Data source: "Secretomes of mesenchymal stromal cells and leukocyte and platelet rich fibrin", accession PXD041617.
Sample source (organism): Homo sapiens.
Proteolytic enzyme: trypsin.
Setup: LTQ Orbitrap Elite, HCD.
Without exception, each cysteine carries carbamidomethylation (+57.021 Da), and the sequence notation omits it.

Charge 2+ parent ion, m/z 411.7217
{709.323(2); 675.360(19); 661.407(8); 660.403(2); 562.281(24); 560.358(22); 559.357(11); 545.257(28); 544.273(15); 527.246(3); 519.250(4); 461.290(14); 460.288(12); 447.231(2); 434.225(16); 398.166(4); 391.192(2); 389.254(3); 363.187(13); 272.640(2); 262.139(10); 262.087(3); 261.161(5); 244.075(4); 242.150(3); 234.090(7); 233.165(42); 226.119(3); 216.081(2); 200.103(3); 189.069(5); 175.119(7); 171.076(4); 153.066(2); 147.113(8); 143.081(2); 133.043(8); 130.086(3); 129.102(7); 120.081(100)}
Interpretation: FLQATDK (high, 99%)
Modified residues: none
Elemental formula: C37H59N9O12
Precursor error: +0.6 ppm
Share of listed intensity explained: 69%
Backbone bonds with an ion: 6 of 6
Source protein: Complement C1q subcomponent subunit B (C1QB, P02746)
Measured neutral mass: 821.429 Da
Marked peaks:
- 120.081: F immonium
- 233.165: a2
- 545.257: y5-NH3
- 562.281: y5
- 675.360: y6
- 434.225: y4
- 544.273: b5-NH3
- 363.187: y3
- 262.139: y2
- 147.113: y1
- 129.102: y1-H2O
- 261.161: b2
- 130.086: y1-NH3
- 242.150: internal-LQ
- 200.103: internal-QA
- 272.640: y5-H2O^2+